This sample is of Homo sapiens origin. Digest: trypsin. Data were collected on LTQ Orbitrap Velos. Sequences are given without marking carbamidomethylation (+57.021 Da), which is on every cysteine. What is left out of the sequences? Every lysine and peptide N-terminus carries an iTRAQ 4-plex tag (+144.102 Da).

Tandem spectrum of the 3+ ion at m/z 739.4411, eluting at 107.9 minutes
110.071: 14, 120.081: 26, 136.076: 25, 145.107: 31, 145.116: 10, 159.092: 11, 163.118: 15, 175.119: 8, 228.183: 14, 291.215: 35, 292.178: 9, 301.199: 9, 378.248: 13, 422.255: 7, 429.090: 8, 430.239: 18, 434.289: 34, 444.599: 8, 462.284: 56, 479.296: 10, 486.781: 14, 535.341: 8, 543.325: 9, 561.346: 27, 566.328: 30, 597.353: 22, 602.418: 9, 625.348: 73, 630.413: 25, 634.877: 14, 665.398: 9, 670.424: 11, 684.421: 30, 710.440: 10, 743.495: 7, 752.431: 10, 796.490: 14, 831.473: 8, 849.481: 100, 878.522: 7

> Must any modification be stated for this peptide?
No, none to report.

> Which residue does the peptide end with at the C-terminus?
Lysine [K].

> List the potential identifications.
FGLYLPLFKPSVSTSK
Confidence in the match: very strong
Could also be: nothing close

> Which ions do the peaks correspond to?
120.081 [imm. F], 136.076 [imm. Y], 145.107 [cleaved tag], 291.215 [y1], 292.178 [b1], 378.248 [y2], 434.289 [a3], 462.284 [b3], 479.296 [y3], 561.346 [y8++], 566.328 [y4], 597.353 [a4], 625.348 [b4], 630.413 [int. PLFK], 634.877 [y9++], 665.398 [y5], 684.421 [b9++], 752.431 [y6], 796.490 [y12++], 831.473 [y7-H2O], 849.481 [y7]